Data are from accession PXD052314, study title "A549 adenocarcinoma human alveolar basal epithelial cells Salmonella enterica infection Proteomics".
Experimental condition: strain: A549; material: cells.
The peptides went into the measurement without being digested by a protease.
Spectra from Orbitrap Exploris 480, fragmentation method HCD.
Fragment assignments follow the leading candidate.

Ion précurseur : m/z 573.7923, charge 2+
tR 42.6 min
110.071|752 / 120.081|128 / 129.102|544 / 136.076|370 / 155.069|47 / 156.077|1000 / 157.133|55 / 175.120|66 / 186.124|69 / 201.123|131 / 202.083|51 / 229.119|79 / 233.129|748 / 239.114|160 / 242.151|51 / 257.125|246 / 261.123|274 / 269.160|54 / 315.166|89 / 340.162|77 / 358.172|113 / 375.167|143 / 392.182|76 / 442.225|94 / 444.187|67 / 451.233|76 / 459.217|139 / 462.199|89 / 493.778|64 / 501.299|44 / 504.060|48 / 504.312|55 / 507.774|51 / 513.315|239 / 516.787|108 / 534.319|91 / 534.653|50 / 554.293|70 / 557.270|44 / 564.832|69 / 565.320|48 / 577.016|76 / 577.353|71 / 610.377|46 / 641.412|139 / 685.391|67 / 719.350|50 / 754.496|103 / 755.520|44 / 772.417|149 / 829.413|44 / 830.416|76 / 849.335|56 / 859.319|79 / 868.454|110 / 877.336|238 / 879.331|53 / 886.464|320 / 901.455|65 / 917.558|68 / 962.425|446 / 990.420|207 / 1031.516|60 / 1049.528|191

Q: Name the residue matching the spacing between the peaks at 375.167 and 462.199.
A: The interval measures 87.032 and matches serine (S), residue mass 87.032.

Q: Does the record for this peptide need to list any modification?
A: No, none to report.

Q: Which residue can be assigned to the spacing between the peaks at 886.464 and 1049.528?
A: A difference of 163.064 is observed; it matches tyrosine (Y), residue mass 163.063.

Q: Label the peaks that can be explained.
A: y2 257.125; y3 358.172; y4 459.217; y6 685.391; y7 772.417; y8 886.464; y9 1049.528; b2 261.123; b3 375.167; b4 462.199; y2-H2O 239.114; y3-H2O 340.162; y5-H2O 554.293; y8-H2O 868.454; y9-H2O 1031.516; b4-H2O 444.187; b5-H2O 557.270; a2 233.129; internal-SI 201.123; internal-NS 202.083; internal-NSI 315.166; Imm-H 110.071; Imm-Y 136.076

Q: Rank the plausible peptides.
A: PYNSILTTHT (prob. 99%)

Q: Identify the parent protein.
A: Tubulin alpha-1A chain (TUBA1A, Q71U36, Homo sapiens), residues 184 to 193 (shared; other genes: 7).